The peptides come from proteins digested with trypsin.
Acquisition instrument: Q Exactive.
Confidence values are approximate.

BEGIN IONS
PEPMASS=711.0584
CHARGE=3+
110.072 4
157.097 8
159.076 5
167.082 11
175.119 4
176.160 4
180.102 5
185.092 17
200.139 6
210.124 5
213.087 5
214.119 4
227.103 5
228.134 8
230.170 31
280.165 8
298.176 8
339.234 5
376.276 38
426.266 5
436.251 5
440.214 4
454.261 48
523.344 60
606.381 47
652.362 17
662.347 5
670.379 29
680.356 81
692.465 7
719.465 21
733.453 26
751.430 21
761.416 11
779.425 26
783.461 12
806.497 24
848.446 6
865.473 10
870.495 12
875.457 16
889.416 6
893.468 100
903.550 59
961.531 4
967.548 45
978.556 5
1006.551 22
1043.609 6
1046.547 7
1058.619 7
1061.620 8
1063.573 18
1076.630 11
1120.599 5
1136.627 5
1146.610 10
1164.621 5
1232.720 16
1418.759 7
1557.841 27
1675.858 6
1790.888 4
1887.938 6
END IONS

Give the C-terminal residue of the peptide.
K = lysine.

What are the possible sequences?
(+229.16)-HSPEVNLGTPSLM(+15.99)FK(+229.16), 99%

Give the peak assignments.
376.28 = y1; 523.34 = y2; 670.38 = y3; 783.46 = y4; 870.50 = y5; 967.55 = y6; 454.26 = b2; 680.36 = b4; 779.43 = b5; 893.47 = b6; 1006.55 = b7; 1063.57 = b8; 1164.62 = b9; 606.38 = y3-CH4SO; 719.47 = y4-CH4SO; 806.50 = y5-CH4SO; 903.55 = y6-CH4SO; 1061.62 = y8-CH4SO; 436.25 = b2-H2O; 662.35 = b4-H2O; 761.42 = b5-H2O; 875.46 = b6-H2O; 1046.55 = b8-NH3; 1146.61 = b9-H2O; 339.23 = a1; 426.27 = a2; 652.36 = a4; 751.43 = a5; 865.47 = a6; 978.56 = a7; 1136.63 = a9; 157.10 = SP-CO internal; 159.08 = GT internal; 167.08 = SP-H2O internal; 185.09 = SP internal; 200.14 = NL-CO internal; 214.12 = VN internal; 227.10 = PE internal; 228.13 = NL internal; 280.17 = PSL-H2O internal; 298.18 = PSL internal; 440.21 = PEVN internal; 110.07 = immonium H; 230.17 = whole tag

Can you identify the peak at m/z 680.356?
That's b4 at m/z 680.356, in other words the first 4 residues (HSPE), charge 1+.

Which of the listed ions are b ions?
b2, b4, b5, b6, b7, b8 and b9.

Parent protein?
VOC family protein (GZ130_02295, A0ABD6JLZ2), residues 65 to 79; the same sequence is also encoded elsewhere (other genes: 3).

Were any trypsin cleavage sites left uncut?
No site was missed.